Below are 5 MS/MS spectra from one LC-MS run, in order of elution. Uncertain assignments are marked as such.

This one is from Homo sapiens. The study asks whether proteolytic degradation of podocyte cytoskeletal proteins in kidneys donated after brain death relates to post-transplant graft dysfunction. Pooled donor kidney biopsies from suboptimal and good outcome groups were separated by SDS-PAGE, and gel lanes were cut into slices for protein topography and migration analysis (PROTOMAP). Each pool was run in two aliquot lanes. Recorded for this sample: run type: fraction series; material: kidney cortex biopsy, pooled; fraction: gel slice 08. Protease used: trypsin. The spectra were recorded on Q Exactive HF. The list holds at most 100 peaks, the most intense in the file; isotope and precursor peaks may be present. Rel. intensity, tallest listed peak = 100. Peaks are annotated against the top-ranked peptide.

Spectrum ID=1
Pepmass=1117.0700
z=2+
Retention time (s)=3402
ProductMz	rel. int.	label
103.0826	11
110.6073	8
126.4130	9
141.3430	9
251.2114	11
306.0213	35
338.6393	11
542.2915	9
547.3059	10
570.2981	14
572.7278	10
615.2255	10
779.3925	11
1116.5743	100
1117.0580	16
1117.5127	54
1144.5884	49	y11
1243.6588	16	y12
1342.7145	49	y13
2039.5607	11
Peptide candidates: {"M[Oxidation]SINAEEVVVGDLVEVKGGDR selected as M+1": 0.55, "other": 0.45}

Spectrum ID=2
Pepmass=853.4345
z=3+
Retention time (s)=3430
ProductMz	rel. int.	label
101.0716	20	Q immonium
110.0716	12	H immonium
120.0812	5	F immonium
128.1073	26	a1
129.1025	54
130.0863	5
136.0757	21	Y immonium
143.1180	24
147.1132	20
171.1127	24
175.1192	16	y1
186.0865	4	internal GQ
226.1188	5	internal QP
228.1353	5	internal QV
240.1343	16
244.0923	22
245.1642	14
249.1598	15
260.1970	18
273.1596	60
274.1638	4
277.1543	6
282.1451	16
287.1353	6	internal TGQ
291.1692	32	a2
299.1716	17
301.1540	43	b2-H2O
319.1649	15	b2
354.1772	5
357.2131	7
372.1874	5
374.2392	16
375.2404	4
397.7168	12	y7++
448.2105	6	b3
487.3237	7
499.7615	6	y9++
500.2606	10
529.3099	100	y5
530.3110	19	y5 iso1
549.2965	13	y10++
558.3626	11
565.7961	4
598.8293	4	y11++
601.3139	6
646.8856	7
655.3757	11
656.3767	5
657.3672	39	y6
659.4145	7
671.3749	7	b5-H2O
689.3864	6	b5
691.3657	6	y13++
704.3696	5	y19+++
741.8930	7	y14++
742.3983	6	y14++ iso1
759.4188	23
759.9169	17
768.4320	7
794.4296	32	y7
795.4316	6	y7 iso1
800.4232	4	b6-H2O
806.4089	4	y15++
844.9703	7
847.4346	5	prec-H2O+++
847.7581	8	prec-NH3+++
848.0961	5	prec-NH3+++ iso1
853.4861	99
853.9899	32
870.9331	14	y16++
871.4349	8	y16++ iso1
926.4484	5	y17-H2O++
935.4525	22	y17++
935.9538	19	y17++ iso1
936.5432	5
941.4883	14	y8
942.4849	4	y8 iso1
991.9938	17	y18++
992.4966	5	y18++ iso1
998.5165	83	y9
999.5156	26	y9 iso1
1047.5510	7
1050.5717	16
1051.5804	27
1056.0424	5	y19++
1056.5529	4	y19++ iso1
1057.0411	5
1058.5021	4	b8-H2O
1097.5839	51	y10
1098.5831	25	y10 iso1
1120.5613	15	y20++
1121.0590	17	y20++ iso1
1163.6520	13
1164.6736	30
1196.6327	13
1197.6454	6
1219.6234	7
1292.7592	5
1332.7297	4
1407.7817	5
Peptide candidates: {"[Acetyl]-LYEKLEEETGQVVGFHQPGSIR": 0.85, "other": 0.15}
Molecular formula: C114H176N30O37
Calculated monoisotopic mass: 2557.2813 Da
Source protein: Dimethylglycine dehydrogenase, mitochondrial (DMGDH, Q9UI17)
Location: 115-136
Residues the ladder does not order: L1-Y2, G10-Q11, P18-I21

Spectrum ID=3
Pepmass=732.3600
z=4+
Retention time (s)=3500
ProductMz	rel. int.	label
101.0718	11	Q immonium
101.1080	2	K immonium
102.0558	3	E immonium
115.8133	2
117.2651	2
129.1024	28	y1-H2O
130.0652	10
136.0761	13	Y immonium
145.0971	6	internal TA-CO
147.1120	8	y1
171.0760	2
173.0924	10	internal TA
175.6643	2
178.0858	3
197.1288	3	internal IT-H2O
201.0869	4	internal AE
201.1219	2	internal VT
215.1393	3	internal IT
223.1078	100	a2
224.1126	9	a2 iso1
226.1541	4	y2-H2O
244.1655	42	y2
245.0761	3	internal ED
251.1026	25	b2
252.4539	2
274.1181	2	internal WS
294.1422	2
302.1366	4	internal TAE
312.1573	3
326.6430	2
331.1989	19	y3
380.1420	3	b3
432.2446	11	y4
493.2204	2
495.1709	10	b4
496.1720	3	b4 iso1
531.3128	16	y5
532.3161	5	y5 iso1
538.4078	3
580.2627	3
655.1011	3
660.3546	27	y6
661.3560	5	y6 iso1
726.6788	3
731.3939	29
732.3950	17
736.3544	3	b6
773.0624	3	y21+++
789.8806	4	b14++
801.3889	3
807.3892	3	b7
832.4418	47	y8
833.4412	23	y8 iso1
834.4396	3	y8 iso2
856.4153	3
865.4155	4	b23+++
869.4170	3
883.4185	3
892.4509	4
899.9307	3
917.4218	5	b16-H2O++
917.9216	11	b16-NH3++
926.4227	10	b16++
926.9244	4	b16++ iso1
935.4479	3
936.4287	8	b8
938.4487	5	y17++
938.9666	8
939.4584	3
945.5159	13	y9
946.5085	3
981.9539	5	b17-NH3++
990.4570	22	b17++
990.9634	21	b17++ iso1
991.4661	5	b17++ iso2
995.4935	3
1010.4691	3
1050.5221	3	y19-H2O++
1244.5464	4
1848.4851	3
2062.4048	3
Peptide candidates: {"SYEDLKAELGNSRDWSQITAEVTSPK selected as M+2": 0.90, "SYEDLKAELGNSRDWSQ[Deamidated]ITAEVTSPK selected as M+1": 0.05}
A deamidated peptide is hard to tell from a heavier isotope of the unmodified one.
Molecular formula: C126H198N34O46
Calculated monoisotopic mass: 2923.4199 Da
Source protein: Villin-1 (VIL1, P09327)
Location: 724-749
Residues the ladder does not order: S1-Y2, G10-D14, W15-S16, T19-A20

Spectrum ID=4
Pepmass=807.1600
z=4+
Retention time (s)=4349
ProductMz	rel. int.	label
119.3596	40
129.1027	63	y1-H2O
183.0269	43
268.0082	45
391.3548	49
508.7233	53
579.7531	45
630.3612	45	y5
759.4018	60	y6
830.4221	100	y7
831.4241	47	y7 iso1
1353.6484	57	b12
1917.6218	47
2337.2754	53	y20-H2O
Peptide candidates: {"TGTLHEAC[Carbamidomethyl]EQLLKEQSELVDLAENIQQK selected as M+1": 0.55, "other": 0.45}

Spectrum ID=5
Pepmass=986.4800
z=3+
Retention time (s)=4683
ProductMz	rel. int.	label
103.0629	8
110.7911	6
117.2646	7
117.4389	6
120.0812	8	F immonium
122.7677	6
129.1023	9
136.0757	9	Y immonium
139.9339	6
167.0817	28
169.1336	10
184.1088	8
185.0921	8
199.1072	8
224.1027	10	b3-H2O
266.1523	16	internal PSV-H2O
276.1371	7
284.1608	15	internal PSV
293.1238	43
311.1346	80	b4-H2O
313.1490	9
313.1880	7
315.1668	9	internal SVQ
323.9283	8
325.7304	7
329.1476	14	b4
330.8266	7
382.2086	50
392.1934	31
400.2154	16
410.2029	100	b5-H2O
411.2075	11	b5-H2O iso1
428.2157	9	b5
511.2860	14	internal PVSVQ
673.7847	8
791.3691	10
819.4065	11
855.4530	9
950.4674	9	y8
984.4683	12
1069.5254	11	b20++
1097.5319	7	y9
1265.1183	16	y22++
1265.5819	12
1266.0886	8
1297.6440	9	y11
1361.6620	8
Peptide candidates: {"SGPSVPVSVQTKDDVYEAFMKEMEGLL selected as M+1": 0.60, "other": 0.40}